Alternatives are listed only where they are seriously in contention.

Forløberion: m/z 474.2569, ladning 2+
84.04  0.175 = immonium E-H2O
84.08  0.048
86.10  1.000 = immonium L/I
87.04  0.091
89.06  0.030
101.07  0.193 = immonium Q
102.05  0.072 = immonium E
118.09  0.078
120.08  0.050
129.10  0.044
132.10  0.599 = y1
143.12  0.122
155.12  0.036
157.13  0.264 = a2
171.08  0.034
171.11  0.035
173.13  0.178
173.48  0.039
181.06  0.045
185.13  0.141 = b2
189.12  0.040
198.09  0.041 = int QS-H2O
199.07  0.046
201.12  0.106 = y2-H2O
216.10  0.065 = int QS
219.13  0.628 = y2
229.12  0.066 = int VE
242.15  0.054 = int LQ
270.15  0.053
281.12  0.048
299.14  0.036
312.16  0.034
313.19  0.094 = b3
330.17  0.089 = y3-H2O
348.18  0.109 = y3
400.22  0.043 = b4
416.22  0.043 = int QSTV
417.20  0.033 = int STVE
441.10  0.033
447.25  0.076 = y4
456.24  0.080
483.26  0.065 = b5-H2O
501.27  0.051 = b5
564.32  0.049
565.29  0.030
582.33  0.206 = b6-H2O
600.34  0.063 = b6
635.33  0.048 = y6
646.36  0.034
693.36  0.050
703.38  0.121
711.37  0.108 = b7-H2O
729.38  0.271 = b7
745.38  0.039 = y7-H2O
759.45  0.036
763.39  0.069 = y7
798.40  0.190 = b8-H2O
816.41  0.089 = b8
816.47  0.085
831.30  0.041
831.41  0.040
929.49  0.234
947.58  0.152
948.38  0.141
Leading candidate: ALQSTVESL
Reliability: 0.99
Modifications: none | Monoisotopic mass: 946.4971 Da | Error: +2.2 ppm | Intensity explained: 70% | Backbone bonds with an ion: 7 of 8 | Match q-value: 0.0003 | Source protein: Zinc finger and BTB domain-containing protein 6 (ZBTB6, Q15916) | Location: 185-193 | Order taken from the database: A1-L2

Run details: Sample source (organism): Homo sapiens. Recorded for this sample: run type: fraction series; strain: SK-N-MC expressing HLA-A*02:01; material: cells; health: Ewing sarcoma; treatment: untreated; extract: HLA class I peptides (bb7.2 immunoprecipitation); fraction: 7. These are peptides measured without any protease digest. Instrument: Orbitrap Fusion.